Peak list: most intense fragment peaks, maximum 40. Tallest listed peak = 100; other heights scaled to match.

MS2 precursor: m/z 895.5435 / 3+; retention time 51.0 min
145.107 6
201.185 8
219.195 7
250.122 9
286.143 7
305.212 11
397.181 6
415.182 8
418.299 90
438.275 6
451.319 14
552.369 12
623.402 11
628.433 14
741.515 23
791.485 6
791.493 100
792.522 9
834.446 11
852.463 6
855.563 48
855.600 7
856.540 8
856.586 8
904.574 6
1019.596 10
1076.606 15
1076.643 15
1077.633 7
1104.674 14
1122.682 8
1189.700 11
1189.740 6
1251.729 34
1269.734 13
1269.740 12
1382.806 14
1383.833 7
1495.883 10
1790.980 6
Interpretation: [iTRAQ8plex]-IPIINPSTELIIGDIPAATK[iTRAQ8plex] (prob. 99%)
PTMs: an iTRAQ 8-plex tag on the N-terminus and an iTRAQ 8-plex tag on K20; Molecular formula: C109[13C]14H210N28[15N]2O35; Monoisotopic mass: 2683.5985 Da; Matched intensity: 73%; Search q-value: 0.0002; Neutral mass: 2683.609 Da; Order not shown by the fragments: P2-I3, P6-E9, P16-A17
Peak labels:
305.212,intact tag
415.182,int. PSTE
418.299,b1
451.319,y1
552.369,y2
623.402,y3
628.433,b3
741.515,b4
791.493,y5
855.563,b5
904.574,y6
1019.596,y7
1076.643,y8
1122.682,b8-H2O
1189.700,y9
1251.729,b9-H2O
1269.734,b9
1382.806,b10
1495.883,b11

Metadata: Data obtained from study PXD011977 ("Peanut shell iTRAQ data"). This sample is of Arachis hypogaea origin. The protease here was trypsin. Note that the instrument was TripleTOF 5600.